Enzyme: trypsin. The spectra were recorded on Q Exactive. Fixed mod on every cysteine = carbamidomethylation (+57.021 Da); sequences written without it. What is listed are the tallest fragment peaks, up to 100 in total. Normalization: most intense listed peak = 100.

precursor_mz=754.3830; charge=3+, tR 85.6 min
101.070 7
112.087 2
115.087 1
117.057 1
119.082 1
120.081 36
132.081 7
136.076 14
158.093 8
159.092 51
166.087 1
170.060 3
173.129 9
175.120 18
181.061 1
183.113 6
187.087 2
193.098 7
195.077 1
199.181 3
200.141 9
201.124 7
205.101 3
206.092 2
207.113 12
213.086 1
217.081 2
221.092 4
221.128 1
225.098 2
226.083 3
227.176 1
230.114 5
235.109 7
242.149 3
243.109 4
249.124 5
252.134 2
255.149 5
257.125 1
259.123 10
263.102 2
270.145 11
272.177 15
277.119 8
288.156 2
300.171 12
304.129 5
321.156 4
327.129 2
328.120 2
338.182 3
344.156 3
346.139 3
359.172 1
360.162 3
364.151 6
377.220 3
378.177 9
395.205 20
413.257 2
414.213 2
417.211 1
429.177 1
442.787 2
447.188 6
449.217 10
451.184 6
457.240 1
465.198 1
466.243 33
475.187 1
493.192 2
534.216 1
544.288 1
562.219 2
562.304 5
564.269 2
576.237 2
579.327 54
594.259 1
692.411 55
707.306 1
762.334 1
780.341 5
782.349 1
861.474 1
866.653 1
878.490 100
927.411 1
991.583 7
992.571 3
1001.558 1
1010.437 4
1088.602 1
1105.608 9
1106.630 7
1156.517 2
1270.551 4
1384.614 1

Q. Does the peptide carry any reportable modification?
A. No, none to report.

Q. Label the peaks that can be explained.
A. 175.12 (y1) | 338.18 (y2) | 395.21 (y3) | 466.24 (y4) | 579.33 (y5) | 692.41 (y6) | 878.49 (y7) | 991.58 (y8) | 1105.61 (y9) | 201.12 (b2) | 288.16 (b3) | 564.27 (b5) | 780.34 (b7) | 927.41 (b8) | 1156.52 (b10) | 1270.55 (b11) | 158.09 (y1-NH3) | 321.16 (y2-NH3) | 378.18 (y3-NH3) | 449.22 (y4-NH3) | 562.30 (y5-NH3) | 1088.60 (y9-NH3) | 183.11 (b2-H2O) | 270.15 (b3-H2O) | 417.21 (b4-H2O) | 762.33 (b7-H2O) | 173.13 (a2) | 193.10 (int. GY-CO) | 199.18 (int. LL-CO) | 207.11 (int. SF-CO) | 217.08 (int. TD) | 221.09 (int. GY) | 221.13 (int. FT-CO) | 227.18 (int. LL) | 230.11 (int. TQ) | 235.11 (int. SF) | 242.15 (int. LAG) | 243.11 (int. QN) | 249.12 (int. FT) | 263.10 (int. DF) | 272.18 (int. IW-CO) | 277.12 (int. FE) | 300.17 (int. IW) | 344.16 (int. TQN) | 346.14 (int. SFE-H2O) | 364.15 (int. SFE) | 413.26 (int. IWL) | 414.21 (int. NIW) | 451.18 (int. SSFE) | 457.24 (int. TQNI) | 465.20 (int. SFET) | 493.19 (int. FETD) | 101.07 (imm(Q)) | 112.09 (imm(R-NH3)) | 120.08 (imm(F)) | 136.08 (imm(Y)) | 159.09 (imm(W))

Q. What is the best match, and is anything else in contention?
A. ISSFETDFTQNIWLLAGYR
How sure: 99%
Could also be: none close